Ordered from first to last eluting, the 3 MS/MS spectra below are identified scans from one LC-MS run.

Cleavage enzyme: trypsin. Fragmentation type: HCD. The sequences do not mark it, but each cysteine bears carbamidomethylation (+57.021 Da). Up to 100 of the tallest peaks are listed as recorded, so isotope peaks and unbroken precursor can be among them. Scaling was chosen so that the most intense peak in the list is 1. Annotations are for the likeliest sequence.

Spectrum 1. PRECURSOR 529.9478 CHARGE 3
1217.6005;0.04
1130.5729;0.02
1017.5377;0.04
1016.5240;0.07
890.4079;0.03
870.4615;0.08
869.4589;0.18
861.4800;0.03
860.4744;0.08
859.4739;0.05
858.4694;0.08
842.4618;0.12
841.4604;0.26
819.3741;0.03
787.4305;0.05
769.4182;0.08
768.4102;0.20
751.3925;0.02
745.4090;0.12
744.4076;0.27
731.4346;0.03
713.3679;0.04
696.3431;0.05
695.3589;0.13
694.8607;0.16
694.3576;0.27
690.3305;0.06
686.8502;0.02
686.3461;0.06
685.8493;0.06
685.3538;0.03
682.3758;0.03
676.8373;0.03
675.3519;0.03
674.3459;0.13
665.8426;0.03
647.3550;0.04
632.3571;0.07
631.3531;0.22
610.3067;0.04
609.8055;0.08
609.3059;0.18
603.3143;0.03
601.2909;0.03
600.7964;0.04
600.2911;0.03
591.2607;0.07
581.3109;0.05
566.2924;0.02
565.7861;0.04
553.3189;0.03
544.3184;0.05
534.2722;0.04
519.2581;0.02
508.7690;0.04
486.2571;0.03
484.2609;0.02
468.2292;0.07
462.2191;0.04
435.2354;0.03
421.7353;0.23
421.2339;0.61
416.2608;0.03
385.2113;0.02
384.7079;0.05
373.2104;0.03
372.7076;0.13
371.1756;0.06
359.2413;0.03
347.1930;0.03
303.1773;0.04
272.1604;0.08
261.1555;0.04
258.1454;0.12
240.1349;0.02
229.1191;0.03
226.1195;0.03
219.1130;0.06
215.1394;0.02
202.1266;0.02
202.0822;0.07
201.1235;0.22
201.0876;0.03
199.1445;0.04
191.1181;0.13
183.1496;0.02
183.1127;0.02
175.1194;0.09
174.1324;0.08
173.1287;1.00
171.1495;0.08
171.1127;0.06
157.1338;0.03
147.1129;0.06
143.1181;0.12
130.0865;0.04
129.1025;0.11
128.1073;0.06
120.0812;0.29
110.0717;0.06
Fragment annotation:
y1	175.1194
y2	303.1773
y3	416.2608
y4	544.3184
y5	631.3531
y6	768.4102
y6^2+	384.7079
y7	869.4589
y7^2+	435.2354
y8	1016.5240
y8^2+	508.7690
y9	1130.5729
y9^2+	565.7861
y10	1217.6005
y10^2+	609.3059
y11^2+	665.8426
y12^2+	694.3576
b2	201.1235
b3	258.1454
y6-NH3	751.3925
y10-H2O^2+	600.2911
y10-NH3^2+	600.7964
y12-H2O^2+	685.3538
y12-NH3^2+	685.8493
b2-H2O	183.1127
b3-H2O	240.1349
a2	173.1287
internal IG-CO	143.1181
internal IG	171.1127
internal SN	202.0822
H immonium	110.0717
F immonium	120.0812
a2 isotope	174.1324
b2 isotope	202.1266
y6^2+ isotope	385.2113
y9^2+ isotope	566.2924
y10^2+ isotope	609.8055
y10^2+ 2nd isotope	610.3067
y5 isotope	632.3571
y12-NH3^2+ isotope	686.3461
y12-NH3^2+ 2nd isotope	686.8502
y12^2+ isotope	694.8607
y12^2+ 2nd isotope	695.3589
y6 isotope	769.4182
y7 isotope	870.4615
Hits:
* SIGLSNFTHSQIQR (prob. 99%)
Formula: C68H110N22O22 | Error: +3.2 ppm | Matched intensity: 54% | Order not shown by the fragments: S1-I2

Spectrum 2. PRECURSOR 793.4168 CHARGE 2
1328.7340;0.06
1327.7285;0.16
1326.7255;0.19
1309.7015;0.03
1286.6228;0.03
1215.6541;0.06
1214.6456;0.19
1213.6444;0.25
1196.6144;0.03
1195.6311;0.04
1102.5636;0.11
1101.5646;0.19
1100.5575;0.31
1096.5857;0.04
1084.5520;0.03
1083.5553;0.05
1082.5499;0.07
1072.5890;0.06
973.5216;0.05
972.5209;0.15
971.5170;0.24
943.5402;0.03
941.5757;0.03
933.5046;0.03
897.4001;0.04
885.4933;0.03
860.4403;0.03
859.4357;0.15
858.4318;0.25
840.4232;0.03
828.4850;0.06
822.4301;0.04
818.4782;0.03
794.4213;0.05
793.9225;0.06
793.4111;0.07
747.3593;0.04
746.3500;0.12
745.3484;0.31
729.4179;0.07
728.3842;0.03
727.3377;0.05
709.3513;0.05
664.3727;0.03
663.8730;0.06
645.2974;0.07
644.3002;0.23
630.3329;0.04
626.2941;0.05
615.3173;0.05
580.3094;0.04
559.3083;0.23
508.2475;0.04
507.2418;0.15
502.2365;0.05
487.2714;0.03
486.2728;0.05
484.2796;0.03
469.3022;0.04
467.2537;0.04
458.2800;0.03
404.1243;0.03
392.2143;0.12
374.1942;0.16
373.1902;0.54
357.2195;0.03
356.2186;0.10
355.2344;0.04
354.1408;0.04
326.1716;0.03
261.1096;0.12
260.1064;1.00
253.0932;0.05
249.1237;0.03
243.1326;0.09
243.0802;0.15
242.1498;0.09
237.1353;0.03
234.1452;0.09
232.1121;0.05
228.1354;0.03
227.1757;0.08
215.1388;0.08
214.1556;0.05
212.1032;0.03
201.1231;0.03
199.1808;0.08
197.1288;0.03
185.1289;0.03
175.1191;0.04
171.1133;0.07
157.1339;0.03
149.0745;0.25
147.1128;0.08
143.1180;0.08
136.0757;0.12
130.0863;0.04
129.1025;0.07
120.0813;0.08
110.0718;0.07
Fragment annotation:
y1	147.1128
y2	234.1452
y4	392.2143
y5	507.2418
y6	644.3002
y7	745.3484
y8	858.4318
y9	971.5170
y10	1100.5575
y11	1213.6444
y12	1326.7255
y12^2+	663.8730
b2	260.1064
b3	373.1902
b4	486.2728
b5	615.3173
y1-H2O	129.1025
y1-NH3	130.0863
y6-H2O	626.2941
y7-H2O	727.3377
y8-H2O	840.4232
y10-H2O	1082.5499
y11-H2O	1195.6311
y11-NH3	1196.6144
y12-NH3	1309.7015
b2-NH3	243.0802
a2	232.1121
a4	458.2800
parent^2+	793.4111
internal IT-H2O	197.1288
internal LL-CO	199.1808
internal QL-CO	214.1556
internal IT	215.1388
internal LL	227.1757
internal QL	242.1498
internal LE	243.1326
internal HD	253.0932
internal THD	354.1408
internal QLL	355.2344
internal LLE	356.2186
internal LLEI	469.3022
internal QLLE	484.2796
H immonium	110.0718
b2 isotope	261.1096
internal LLE isotope	357.2195
b3 isotope	374.1942
b4 isotope	487.2714
y5 isotope	508.2475
y12^2+ isotope	664.3727
y7 isotope	746.3500
y7 2nd isotope	747.3593
y8 isotope	859.4357
y8 2nd isotope	860.4403
y9 isotope	972.5209
y9 2nd isotope	973.5216
y10-H2O isotope	1083.5553
y10-H2O 2nd isotope	1084.5520
y10 isotope	1101.5646
y10 2nd isotope	1102.5636
y11 isotope	1214.6456
y11 2nd isotope	1215.6541
y12 isotope	1327.7285
y12 2nd isotope	1328.7340
Hits:
* MQLLEIITHDGTSK (prob. 99%)
Formula: C68H116N18O23S | Error: +0.6 ppm | Matched intensity: 78% | Order not shown by the fragments: M1-Q2, G11-T12

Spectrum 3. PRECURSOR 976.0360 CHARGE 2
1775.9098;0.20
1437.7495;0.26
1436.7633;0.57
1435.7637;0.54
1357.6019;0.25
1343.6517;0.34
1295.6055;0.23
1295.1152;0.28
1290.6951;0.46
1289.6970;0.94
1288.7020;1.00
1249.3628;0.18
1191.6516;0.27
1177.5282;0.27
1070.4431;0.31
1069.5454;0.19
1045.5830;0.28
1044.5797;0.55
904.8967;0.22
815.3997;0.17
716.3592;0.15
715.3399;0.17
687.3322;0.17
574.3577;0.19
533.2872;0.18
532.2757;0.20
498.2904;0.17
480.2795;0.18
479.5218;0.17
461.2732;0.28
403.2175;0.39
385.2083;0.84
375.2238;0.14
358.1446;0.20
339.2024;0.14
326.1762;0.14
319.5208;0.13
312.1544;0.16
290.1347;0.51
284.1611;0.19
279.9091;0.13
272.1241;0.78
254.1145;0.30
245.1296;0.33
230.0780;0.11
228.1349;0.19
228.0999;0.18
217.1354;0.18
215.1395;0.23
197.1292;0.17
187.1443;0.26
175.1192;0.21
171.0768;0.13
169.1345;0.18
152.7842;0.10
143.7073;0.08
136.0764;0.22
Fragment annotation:
y5	461.2732
y6	574.3577
y10	1044.5797
y11	1191.6516
y12	1288.7020
y13	1435.7637
b3	290.1347
b4	403.2175
b2-H2O	171.0768
b3-H2O	272.1241
b4-H2O	385.2083
b5-H2O	498.2904
a4	375.2238
internal TI-CO	187.1443
internal TI-H2O	197.1292
internal TI	215.1395
internal FP-CO	217.1354
internal LGG	228.1349
internal FP	245.1296
internal PME	358.1446
y10 isotope	1045.5830
y12 isotope	1289.6970
y12 2nd isotope	1290.6951
y13 isotope	1436.7633
Hits:
* TSTIIFPFPMEILGGISK (prob. 90%)
Formula: C92H147N19O25S | Error: +2.0 ppm | Matched intensity: 60% | Order not shown by the fragments: T1-T3, P9-I12, G14-K18